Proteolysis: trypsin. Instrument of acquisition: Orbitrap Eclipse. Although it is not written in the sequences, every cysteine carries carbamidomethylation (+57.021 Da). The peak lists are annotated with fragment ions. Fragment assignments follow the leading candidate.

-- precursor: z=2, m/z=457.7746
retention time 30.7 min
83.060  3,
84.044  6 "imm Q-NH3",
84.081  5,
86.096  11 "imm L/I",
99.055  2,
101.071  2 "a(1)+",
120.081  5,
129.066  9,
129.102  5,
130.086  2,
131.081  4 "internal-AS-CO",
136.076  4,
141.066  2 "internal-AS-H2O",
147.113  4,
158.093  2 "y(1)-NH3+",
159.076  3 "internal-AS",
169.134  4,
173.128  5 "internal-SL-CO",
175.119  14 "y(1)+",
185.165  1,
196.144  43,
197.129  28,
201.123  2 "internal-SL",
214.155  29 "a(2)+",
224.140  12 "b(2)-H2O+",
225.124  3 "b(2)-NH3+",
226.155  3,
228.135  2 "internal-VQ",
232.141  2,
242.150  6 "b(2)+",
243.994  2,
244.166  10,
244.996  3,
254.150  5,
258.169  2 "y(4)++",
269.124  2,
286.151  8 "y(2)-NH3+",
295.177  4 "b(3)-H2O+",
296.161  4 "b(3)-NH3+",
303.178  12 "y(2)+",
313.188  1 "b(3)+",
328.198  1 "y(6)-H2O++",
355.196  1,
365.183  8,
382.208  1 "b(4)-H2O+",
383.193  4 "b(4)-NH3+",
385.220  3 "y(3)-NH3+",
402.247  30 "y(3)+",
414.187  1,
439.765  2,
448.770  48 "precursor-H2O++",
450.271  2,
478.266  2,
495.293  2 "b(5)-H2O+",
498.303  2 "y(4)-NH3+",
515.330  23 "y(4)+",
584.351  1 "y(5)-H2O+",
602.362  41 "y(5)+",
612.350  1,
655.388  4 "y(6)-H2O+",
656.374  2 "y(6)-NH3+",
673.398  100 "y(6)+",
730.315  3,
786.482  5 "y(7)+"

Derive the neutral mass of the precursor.
Neutral mass: 913.535 Da; formula: (m/z − 1.00728) × 2.

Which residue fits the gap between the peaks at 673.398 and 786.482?
gap=113.084; residue=leucine or isoleucine (L/I); residue mass=113.084

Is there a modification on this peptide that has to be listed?
No.

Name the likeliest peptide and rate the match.
QIASLVQR
Match probability: 99%
Runners-up: nothing close

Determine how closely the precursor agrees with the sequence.
The calculated m/z is 457.7745, so the error is +0.1 ppm.